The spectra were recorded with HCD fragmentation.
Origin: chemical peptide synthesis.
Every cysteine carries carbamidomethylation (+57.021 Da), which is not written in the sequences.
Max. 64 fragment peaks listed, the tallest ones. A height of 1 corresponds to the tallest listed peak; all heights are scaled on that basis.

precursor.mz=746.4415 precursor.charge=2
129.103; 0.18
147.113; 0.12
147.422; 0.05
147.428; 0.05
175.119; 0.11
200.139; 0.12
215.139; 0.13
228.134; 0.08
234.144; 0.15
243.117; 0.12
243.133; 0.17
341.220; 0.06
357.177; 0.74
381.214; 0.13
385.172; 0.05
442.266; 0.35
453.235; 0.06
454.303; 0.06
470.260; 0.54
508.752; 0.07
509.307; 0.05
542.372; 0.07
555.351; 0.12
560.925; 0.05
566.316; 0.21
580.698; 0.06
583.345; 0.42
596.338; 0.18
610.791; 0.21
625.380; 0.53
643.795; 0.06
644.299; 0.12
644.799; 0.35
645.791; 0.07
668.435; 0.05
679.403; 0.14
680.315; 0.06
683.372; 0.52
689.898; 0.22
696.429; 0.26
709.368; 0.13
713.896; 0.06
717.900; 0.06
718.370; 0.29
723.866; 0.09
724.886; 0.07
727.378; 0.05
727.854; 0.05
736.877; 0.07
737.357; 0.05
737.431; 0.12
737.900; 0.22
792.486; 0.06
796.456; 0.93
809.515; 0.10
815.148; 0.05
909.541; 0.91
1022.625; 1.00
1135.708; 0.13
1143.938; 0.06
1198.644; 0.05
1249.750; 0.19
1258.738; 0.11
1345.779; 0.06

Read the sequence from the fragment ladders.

Precursor record: m/z 746.4415 | charge 2+ | neutral mass 1490.868 Da.

y-ion series, C-terminus onward, starting at 19.018 (water plus a proton):
y1 147.113: +128.095 = K
y2 234.144: +87.031 = S
y3 381.214: +147.070 = F
y4 509.307: +128.093 = K
y5 596.338: +87.031 = S
y6 683.372: +87.034 = S
y7 796.456: +113.084 = L/I
y8 909.541: +113.085 = L/I
y9 1022.625: +113.084 = L/I
y10 1135.708: +113.083 = L/I
y11 1249.750: +114.042 = N
The last y ion falls 242.13 short of MH+, which corresponds to a gap, perhaps E + L/I, or K + N

Reading the b ions from the N-terminus, with a proton (1.007) as the start:
b2 243.133: +242.126 = a gap, perhaps E + L/I, or K + N
b3 357.177: +114.044 = N
b4 470.260: +113.083 = L/I
b5 583.345: +113.085 = L/I
b6 696.429: +113.084 = L/I
b7 809.515: +113.086 = L/I
b(n) 1258.738: +449.223 = residues not identified by this step
b(n) 1345.779: +87.041 = S
From the end of the b ladder to the whole peptide (MH+, less water): 128.09 = K

Result: [242.126 Da]NLLLLSSKFSK, incomplete where a mass is shown. Each L may be isoleucine.

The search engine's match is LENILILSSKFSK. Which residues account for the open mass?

242.126 = LE (calculated 242.127)
Its calculated mass is 1490.871 Da, and the precursor gives 1490.868.

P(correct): 0.99
Peaks accounted for: 129.103: y_1-H2O | 147.113: y_1 | 200.139: NI-CO internal | 215.139: a_2 | 228.134: NI internal | 234.144: y_2 | 243.133: b_2 | 341.220: NIL internal | 357.177: b_3 | 381.214: y_3 | 442.266: a_4 | 453.235: b_4-NH3 | 454.303: NILI internal | 470.260: b_4 | 509.307: y_4 | 555.351: a_5 | 566.316: b_5-NH3 | 583.345: b_5 | 596.338: y_5 | 625.380: y_11++ | 668.435: a_6 | 679.403: b_6-NH3 | 683.372: y_6 | 689.898: y_12++ | 696.429: b_6 | 737.431: parent-H2O++ | 792.486: b_7-NH3 | 796.456: y_7 | 809.515: b_7 | 909.541: y_8 | 1022.625: y_9 | 1135.708: y_10 | 1249.750: y_11 | 1258.738: b_11 | 1345.779: b_12